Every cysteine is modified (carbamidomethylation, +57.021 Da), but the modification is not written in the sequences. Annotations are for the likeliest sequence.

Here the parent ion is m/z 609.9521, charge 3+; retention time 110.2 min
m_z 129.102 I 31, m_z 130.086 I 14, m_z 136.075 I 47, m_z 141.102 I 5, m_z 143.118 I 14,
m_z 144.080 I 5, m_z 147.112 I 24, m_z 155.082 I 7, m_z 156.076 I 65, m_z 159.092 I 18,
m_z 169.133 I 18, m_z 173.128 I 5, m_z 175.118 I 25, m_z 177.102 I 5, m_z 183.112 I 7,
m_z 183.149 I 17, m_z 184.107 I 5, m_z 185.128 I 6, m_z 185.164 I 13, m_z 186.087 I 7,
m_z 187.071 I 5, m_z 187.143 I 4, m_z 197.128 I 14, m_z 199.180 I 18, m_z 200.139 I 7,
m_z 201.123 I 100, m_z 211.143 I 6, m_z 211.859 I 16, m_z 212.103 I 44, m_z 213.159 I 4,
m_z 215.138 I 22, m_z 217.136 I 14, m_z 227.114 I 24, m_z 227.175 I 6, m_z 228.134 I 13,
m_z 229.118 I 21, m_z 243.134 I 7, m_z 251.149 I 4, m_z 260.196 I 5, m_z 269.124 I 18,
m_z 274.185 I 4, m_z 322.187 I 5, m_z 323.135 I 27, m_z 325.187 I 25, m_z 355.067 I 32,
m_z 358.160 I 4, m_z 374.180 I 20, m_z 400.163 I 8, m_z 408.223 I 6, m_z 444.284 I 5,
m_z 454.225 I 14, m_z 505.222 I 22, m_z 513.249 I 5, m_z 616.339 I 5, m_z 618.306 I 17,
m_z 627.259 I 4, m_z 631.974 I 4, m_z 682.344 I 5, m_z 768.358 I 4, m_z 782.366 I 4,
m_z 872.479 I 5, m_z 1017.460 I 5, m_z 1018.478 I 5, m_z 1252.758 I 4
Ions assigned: 156.08 y1 | 227.11 y2 | 374.18 y3 | 505.22 y4 | 618.31 y5 | 1017.46 y9 | 229.12 b2 | 358.16 b3 | 682.34 b6 | 201.12 a2 | 269.12 PGN internal | 325.19 PNL internal | 400.16 PGNM internal | 513.25 PGNML internal
Putative peptide: DIEPNLEPGNMLMFAH
Match probability: 99%
Mods: none | Formula: C80H122N20O25S2 | Theoretical neutral mass: 1826.8331 Da | Precursor mass error: +0.7 ppm | Bonds covered: 9 of 15 | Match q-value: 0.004 | Measured neutral mass: 1826.834 Da | Stretches of unproven order: D1-I2, P4-L6, P8-M11

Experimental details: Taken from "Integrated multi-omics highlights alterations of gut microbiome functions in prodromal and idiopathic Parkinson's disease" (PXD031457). Recorded for this sample: organism: human gut metagenome; material: feces. Protein digestion was performed with trypsin. Instrument: Q Exactive HF.